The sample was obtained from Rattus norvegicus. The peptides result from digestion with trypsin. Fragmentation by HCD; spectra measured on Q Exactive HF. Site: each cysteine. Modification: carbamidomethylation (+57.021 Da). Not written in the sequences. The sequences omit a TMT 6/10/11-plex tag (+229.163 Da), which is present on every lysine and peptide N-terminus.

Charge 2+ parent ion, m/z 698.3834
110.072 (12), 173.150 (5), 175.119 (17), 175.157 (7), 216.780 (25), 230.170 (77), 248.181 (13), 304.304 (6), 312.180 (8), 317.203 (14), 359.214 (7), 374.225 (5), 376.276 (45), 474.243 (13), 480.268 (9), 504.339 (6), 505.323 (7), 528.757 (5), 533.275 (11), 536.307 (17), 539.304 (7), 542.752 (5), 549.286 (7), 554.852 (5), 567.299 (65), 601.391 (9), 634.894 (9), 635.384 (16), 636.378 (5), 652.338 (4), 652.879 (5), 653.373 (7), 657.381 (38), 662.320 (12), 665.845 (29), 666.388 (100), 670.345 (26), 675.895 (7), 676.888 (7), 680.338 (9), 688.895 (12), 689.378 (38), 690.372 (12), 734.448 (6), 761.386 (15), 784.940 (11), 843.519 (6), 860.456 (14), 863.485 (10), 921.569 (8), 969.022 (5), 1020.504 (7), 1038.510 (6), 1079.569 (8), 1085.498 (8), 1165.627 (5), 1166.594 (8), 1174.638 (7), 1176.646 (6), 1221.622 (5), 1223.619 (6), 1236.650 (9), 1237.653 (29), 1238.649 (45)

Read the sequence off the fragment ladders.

The uncharged mass of the precursor at m/z 698.3834 (2+) is 1394.752 Da.

y ions: C-terminus first, starting mass water plus a proton (19.018):
y1 376.276: +357.258 = K(+229.16)
y2 536.307: +160.031 = C(+57.02)
y3 635.384: +99.077 = V
y4 734.448: +99.064 = V
y5 863.485: +129.037 = E
y7 1079.569: +216.084 = a mass that would fit D + T, or E + S
Gap between the last y ion and the whole peptide (MH+): 316.19 = S with the terminal +229.16

b series, reading in from the N-terminus, initial value a proton (1.007):
b1 317.203: +316.196 = S with the terminal +229.16
b3 533.275: +216.072 = a mass that would fit D + T, or E + S
b4 662.320: +129.045 = E
b5 761.386: +99.066 = V
b6 860.456: +99.070 = V
b7 1020.504: +160.048 = C(+57.02)
Gap from the last b ion to MH+ - H2O: 357.24 = K(+229.16)

Reading, N- to C-terminus: S[216.072]EVVCK (unresolved stretches are given as masses).

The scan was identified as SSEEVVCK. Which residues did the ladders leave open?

SE weighs 216.075, for the gap of 216.072.
Whole peptide: calculated 1394.748 Da, measured 1394.752.

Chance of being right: 99%
Peak identities:
230.170 → intact tag
376.276 → y1
689.378 → parent-18(2+)
536.307 → y2
635.384 → y3
761.386 → b5
317.203 → b1
860.456 → b6
662.320 → b4
533.275 → b3
863.485 → y5
1079.569 → y7
1020.504 → b7
359.214 → y4-17(2+)
734.448 → y4